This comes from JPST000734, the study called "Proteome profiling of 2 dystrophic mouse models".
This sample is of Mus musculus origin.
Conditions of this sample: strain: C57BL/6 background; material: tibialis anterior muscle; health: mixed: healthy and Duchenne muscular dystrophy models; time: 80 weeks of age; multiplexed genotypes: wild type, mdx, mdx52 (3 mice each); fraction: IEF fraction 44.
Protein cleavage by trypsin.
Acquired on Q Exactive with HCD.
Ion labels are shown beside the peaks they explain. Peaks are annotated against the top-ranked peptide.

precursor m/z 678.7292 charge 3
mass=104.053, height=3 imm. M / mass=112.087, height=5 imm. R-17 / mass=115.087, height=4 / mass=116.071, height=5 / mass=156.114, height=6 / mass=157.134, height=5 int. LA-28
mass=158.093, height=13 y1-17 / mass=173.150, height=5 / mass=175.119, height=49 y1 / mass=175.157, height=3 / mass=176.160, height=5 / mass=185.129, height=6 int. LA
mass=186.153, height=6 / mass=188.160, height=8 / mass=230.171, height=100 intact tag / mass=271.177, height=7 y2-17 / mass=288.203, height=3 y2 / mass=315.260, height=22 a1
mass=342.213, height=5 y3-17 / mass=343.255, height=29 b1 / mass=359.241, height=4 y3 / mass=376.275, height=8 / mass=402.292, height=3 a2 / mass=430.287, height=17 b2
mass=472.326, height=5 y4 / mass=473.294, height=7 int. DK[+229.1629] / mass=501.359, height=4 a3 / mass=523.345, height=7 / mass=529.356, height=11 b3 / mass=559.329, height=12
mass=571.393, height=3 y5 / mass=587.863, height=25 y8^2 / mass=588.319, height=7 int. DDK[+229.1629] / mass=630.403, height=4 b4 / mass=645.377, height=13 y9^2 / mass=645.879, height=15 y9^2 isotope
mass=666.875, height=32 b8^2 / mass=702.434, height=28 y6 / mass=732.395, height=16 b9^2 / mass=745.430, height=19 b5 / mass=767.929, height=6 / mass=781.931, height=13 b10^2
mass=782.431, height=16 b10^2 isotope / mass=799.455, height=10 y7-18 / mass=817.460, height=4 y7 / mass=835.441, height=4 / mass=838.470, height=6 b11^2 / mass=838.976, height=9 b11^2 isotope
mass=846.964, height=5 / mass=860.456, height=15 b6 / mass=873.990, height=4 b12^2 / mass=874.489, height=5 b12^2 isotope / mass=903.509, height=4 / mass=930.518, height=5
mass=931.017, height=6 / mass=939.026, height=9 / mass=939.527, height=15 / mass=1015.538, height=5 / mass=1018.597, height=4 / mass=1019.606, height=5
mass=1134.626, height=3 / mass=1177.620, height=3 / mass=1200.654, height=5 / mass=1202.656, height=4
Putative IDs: {"[+229.1629]-LSVTDDK[+229.1629]DMVLALR": "almost certain"}
Mods: a TMT 6/10/11-plex tag on the N-terminus and a TMT 6/10/11-plex tag on K7 | Calculated mass: 2033.1597 Da | Matched intensity: 78% | Taxon: Mus musculus | Neutral mass: 2033.166 Da | Order not shown by the fragments: none